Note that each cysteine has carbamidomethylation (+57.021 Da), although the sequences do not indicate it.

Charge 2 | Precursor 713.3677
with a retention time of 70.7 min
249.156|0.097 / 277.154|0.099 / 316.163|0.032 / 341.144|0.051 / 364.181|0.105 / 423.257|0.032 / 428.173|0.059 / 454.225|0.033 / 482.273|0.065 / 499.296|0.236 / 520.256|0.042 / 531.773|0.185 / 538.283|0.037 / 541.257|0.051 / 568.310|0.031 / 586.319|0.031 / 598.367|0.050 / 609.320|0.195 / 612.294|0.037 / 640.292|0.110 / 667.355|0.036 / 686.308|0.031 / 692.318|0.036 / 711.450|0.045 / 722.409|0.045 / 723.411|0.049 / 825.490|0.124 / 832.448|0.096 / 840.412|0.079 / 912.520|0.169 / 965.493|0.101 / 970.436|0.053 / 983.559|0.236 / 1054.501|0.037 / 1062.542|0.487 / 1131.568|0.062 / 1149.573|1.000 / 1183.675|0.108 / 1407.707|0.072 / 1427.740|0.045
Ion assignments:
* 423.257 = y_3 +IYK
* 538.283 = y_4 +D
* 609.320 = y_5 +A
* 722.409 = y_6 +L
* 965.493 = y_8 +DQ
* 1062.542 = y_9 +P
* 531.773 = y_9++
* 1149.573 = y_10 +S
* 277.154 = b_2 +YI
* 364.181 = b_3 +S
* 832.448 = y_7-H2O
* 1131.568 = y_10-H2O
* 686.308 = b_6-H2O
* 249.156 = a_2
* 341.144 = int. PDQ
* 428.173 = int. SPDQ
* 454.225 = int. PDQL
* 640.292 = int. PDQLAD
Possible sequences:
1) YISPDQLADIYK 0.50
2) YISPDQLADLYK 0.50
Mass alone cannot separate the I and L versions.

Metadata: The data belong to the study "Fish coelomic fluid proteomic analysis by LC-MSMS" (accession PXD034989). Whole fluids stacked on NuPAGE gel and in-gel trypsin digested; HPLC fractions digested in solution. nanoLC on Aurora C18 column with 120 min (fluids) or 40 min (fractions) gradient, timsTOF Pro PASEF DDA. Enzyme used for proteolysis: trypsin. Mass spectrometer used: timsTOF Pro.